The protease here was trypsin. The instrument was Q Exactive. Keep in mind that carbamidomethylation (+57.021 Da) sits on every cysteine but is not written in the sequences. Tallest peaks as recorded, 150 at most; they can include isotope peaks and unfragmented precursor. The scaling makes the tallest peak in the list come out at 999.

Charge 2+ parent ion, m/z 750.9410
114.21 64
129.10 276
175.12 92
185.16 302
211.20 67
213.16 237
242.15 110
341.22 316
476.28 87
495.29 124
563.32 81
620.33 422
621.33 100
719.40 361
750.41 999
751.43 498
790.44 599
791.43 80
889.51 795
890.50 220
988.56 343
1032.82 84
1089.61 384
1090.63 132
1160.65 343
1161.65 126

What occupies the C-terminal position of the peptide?
K = lysine.

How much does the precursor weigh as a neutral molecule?
The calculation (m/z − 1.00728) × 2 returns 1499.867 Da.

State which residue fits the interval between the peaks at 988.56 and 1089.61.
Subtraction gives 101.05, which matches the residue mass of threonine (T) (101.05).

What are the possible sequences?
VLQATVVAVGSGSKGK
Posterior probability: 99%
Not ruled out: n/a

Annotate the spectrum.
y5 = 476.28; y6 = 563.32; y7 = 620.33; y8 = 719.40; y9 = 790.44; y10 = 889.51; y11 = 988.56; y12 = 1089.61; y13 = 1160.65; b2 = 213.16; b3 = 341.22; y1-H2O = 129.10; b5-H2O = 495.29; a2 = 185.16; y7 M+1 = 621.33; y9 M+1 = 791.43; y10 M+1 = 890.50; y12 M+1 = 1090.63; y13 M+1 = 1161.65

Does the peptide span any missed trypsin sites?
Missed after K14; count 1.

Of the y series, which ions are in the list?
y5, y6, y7, y8, y9, y10, y11, y12 and y13.

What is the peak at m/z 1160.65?
Ion: y13. m/z: 1160.65. Corresponds to the last 13 residues (ATVVAVGSGSKGK), charge 1+.